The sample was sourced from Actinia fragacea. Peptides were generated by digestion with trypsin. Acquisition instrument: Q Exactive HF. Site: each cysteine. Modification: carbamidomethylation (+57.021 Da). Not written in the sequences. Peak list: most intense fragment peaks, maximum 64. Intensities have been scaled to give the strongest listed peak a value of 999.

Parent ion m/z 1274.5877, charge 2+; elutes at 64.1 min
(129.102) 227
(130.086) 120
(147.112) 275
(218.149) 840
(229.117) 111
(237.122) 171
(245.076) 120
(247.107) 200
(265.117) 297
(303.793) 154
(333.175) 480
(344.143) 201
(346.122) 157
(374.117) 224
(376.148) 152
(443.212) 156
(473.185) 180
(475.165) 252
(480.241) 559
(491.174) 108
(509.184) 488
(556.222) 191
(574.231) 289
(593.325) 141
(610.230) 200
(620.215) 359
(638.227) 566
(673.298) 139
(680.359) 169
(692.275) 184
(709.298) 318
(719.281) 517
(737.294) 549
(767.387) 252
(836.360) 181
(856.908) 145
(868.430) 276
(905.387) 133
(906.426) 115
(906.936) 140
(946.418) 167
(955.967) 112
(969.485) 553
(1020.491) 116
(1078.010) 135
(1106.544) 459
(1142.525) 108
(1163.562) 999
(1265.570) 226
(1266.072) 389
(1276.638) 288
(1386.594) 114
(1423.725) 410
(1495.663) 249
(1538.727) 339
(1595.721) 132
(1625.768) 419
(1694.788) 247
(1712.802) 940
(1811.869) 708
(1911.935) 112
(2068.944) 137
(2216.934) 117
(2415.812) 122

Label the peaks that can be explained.
147.112 is y1 +K, 218.149 is y2 +A, 333.175 is y3 +D, 480.241 is y4 +F, 593.325 is y5 +I, 680.359 is y6 +S, 767.387 is y7 +S, 868.430 is y8 +T, 969.485 is y9 +T, 1106.544 is y10 +H, 1163.562 is y11 +G, 1276.638 is y12 +I, 1423.725 is y13 +F, 1538.727 is y14 +D, 1625.768 is y15 +S, 1712.802 is y16 +S, 856.908 is y16++, 1811.869 is y17 +V, 906.426 is y17++, 955.967 is y18++ +V, 1020.491 is y19++ +E, 1078.010 is y20++ +D, 1142.525 is y21++ +E, 265.117 is b2 +YT, 509.184 is b4 +ED, 638.227 is b5 +E, 737.294 is b6 +V, 836.360 is b7 +V, 2068.944 is b19, 129.102 is y1-H2O, 130.086 is y1-NH3, 1694.788 is y16-H2O, 247.107 is b2-H2O, 376.148 is b3-H2O, 491.174 is b4-H2O, 620.215 is b5-H2O, 719.281 is b6-H2O, 905.387 is b8-H2O, 237.122 is a2, 610.230 is a5, 709.298 is a6, 1265.570 is precursor-H2O++, 1266.072 is precursor-NH3++, 229.117 is int. EV, 245.076 is int. ED, 344.143 is int. DEV, 346.122 is int. TED, 374.117 is int. EDE, 443.212 is int. DEVV, 473.185 is int. EDEV, 475.165 is int. TEDE, 906.936 is y17++ isotope

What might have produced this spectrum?
YTEDEVVSSDFIGHTTSSIFDAK 99%